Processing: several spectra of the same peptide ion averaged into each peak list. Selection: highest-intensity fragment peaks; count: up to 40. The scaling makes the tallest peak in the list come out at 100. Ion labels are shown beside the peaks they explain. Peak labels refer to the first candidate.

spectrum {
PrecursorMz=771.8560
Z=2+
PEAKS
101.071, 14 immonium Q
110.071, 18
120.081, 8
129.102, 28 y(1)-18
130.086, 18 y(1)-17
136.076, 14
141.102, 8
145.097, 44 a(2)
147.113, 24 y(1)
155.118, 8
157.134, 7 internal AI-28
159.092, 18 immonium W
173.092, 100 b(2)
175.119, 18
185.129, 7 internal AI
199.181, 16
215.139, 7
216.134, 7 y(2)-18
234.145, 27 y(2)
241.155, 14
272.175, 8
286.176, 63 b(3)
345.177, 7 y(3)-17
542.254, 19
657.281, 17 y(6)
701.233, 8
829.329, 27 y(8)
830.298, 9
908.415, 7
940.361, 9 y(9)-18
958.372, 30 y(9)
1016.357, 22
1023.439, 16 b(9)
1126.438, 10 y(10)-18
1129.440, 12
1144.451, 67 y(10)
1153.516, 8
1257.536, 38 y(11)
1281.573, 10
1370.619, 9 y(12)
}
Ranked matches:
1) TAIIWEGDDASQSK + a sodium ion in place of a proton (+21.982 Da) (site open) - confident, 99%
From protein: Acetyl-coenzyme A synthetase (acs, P27550)
Protein positions: 93-106

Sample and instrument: The sample analysed here came from Escherichia coli. Fragmented using HCD.